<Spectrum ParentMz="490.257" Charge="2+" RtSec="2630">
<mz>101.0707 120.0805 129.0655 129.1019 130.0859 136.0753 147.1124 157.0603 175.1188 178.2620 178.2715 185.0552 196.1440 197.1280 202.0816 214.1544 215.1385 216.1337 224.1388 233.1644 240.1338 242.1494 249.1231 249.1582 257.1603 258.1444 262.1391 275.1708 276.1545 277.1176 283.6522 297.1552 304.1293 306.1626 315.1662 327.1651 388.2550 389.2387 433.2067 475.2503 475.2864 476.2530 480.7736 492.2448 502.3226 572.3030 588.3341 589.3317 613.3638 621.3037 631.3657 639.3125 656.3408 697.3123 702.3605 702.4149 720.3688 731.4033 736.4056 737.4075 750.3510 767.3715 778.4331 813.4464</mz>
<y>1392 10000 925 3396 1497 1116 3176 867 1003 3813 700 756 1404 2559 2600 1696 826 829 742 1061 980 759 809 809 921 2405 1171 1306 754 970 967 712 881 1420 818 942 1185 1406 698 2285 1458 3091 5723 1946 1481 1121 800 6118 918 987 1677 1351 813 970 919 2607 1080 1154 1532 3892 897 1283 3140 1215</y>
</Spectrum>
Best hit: SNFELLEK
Certainty: very strong, 99%
Modified residues: none | Calculated monoisotopic mass: 978.5022 Da | Cleavages seen: 6 of 7 | Neutral mass: 978.499 Da
Fragment matches: {"120.0805": "imm. F", "129.1019": "y1-H2O", "130.0859": "y1-NH3", "147.1124": "y1", "185.0552": "b2-NH3", "202.0816": "b2", "258.1444": "y2-H2O", "276.1545": "y2", "389.2387": "y3", "502.3226": "y4", "631.3657": "y5", "778.4331": "y6"}
Probable co-eluting peptide: SKEFFQINSLQK, charge 3, m/z 490.26; its peaks: b2 216.1337, y2 275.1708, y3 388.2550, y4 475.2864, b4 492.2448, y5 589.3317, b5 639.3125, y6 702.4149, b6 767.3715

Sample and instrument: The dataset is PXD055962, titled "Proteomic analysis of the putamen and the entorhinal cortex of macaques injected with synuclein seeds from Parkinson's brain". Putamen and entorhinal cortex patches lysed in RIPA; 5 µg protein short SDS-PAGE, in-gel trypsin digestion, peptide extraction; label-free LC-MS/MS on Orbitrap Fusion Lumos. Digest: trypsin. Instrument: Orbitrap Fusion Lumos (fragmentation by HCD).